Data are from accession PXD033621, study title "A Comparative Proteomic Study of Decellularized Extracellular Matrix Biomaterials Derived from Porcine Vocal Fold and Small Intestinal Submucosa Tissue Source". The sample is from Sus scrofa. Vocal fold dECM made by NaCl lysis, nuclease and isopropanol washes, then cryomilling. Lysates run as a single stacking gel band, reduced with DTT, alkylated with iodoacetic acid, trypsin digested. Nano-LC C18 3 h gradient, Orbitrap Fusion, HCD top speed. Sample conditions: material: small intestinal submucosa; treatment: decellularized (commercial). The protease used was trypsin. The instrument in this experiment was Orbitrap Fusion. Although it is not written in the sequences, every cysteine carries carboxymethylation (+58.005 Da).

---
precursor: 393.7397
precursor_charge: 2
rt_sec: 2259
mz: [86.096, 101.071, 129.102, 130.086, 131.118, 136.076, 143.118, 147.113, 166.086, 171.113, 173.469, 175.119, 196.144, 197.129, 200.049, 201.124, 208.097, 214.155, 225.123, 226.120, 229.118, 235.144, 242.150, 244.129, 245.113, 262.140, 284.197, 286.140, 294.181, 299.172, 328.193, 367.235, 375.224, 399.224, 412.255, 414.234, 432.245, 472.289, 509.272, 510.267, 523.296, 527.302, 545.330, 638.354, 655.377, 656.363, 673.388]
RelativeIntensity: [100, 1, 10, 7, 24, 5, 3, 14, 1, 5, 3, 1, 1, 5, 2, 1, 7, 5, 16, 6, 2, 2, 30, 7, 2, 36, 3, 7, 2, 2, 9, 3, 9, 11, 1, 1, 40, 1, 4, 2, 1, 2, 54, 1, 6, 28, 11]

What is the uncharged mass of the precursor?
785.465 Da, which is the difference m/z − 1.00728 multiplied by 2.

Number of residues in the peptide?
Length: 7 residues.

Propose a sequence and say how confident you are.
IQIGLDK (99%)

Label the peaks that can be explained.
147.113: y1
262.140: y2
375.224: y3
432.245: y4
545.330: y5
673.388: y6
242.150: b2
412.255: b4
129.102: y1-H2O
130.086: y1-NH3
244.129: y2-H2O
245.113: y2-NH3
414.234: y4-H2O
655.377: y6-H2O
656.363: y6-NH3
328.193: y6-H2O²⁺
225.123: b2-NH3
214.155: a2
143.118: int. IG-CO
171.113: int. IG
201.124: int. LD-CO
229.118: int. LD
284.197: int. IGL
286.140: int. GLD
299.172: int. QIG
399.224: int. IGLD
86.096: imm L/I
101.071: imm Q

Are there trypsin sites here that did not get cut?
Count: 0.